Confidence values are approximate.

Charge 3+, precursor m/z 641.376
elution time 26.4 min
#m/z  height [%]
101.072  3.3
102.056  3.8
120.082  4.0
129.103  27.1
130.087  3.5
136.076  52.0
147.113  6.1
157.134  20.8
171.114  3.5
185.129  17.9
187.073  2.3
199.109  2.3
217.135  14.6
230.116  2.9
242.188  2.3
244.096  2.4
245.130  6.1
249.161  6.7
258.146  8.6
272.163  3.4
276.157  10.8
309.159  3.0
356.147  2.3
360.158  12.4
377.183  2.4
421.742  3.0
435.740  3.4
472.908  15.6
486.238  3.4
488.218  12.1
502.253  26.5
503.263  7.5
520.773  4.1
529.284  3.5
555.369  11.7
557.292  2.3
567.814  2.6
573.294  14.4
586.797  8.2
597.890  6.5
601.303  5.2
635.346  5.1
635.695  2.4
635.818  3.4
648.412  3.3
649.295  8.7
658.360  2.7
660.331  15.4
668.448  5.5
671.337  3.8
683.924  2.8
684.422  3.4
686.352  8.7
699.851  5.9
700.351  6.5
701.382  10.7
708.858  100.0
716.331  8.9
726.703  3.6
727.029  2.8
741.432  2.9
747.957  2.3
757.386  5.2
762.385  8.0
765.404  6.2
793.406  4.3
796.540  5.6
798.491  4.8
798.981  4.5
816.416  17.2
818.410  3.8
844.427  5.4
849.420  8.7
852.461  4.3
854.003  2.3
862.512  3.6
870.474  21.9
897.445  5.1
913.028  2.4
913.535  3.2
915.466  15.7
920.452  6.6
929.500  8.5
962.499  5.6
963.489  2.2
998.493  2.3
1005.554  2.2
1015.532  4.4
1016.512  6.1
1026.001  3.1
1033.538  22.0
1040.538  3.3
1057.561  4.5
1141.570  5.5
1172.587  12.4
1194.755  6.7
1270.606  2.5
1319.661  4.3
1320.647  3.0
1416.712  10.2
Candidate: PTQTQATPTSIKLPVALR, 90%
Mods: none
Formula: C85H148N24O26
Theoretical neutral mass: 1921.0997 Da
Explained intensity: 10%
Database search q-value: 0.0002
Protein: CopG family transcriptional regulator (C3Y92_20490, A0A4V0YRF8)
Measured neutral mass: 1921.106 Da
Residues whose order the peaks leave open: P8-I11, P14-R18
Peak labels:
* 555.37 = y5+
* 668.45 = y6+ +L
* 796.54 = y7+ +K
* 1194.76 = y11+
* 597.89 = y11++
* 648.41 = y12++ +T
* 683.92 = y13++ +A
* 747.96 = y14++ +Q
* 798.49 = y15++ +T
* 862.51 = y16++ +Q
* 913.03 = y17++ +T
* 199.11 = b2+ +PT
* 854.00 = y16-NH3++
* 309.16 = b3-H2O+
* 171.11 = a2+
* 635.70 = prec-NH3+++
* 101.07 = immonium Q
* 684.42 = y13++ isotope
* 913.54 = y17++ isotope
Likely interfering peptide: LASLKGNGEYIPFDQIDKAPEEK, charge 4, m/z 641.34; its peaks: y1+ 147.11, b2+ 185.13, b3+ 272.16, y2+ 276.16, y4+ 502.25, y5+ 573.29, y6+ 701.38, b8+ 741.43, y7+ 816.42, b9+ 870.47, y8+ 929.50, b10+ 1033.54, y9+ 1057.56, y10+ 1172.59, y11+ 1319.66, y12+ 1416.71

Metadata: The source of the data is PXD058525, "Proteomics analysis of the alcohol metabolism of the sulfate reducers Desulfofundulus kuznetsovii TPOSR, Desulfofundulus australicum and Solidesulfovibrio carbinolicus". Sample details: material: cells; genotype: wild type; treatment: electron donor: ethanol; dose: 20 mM; medium: sulfate basal medium with cobalt and vitamin B12; time: mid-exponential phase. Protease used: trypsin. The spectra come from Orbitrap Exploris 480, and fragmentation was by HCD.